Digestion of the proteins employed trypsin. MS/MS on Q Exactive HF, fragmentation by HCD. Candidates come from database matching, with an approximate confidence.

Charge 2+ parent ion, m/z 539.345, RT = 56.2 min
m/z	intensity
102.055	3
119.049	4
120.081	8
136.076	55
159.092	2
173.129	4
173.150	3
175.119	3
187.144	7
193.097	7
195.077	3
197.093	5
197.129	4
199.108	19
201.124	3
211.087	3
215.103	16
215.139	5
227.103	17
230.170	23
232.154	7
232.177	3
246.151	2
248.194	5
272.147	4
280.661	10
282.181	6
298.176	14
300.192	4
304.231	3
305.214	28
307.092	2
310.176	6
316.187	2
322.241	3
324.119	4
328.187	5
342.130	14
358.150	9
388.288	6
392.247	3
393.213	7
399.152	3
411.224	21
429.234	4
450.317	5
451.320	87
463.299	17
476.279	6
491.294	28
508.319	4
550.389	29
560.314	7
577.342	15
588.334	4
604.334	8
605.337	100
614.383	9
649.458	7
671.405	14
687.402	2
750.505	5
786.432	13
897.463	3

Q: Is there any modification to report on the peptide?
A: Yes: acetylation on the N-terminus and a TMTpro tag on K7.

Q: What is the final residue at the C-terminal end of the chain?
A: K, that is, lysine.

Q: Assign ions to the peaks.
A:
451.32,y1
550.39,y2
649.46,y3
750.51,y4
215.10,b2
328.19,b3
429.23,b4
197.09,b2-18
310.18,b3-18
411.22,b4-18
300.19,a3
298.18,internal TIT-18
316.19,internal TIT
305.21,intact tag

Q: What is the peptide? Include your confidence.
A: (+42.01)-ATITVVK(+304.21)
P(correct): 99%

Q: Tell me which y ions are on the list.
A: y1, y2, y3 and y4.

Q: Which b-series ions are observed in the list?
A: b2, b3 and b4.

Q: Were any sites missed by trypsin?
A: Missed cleavages: none.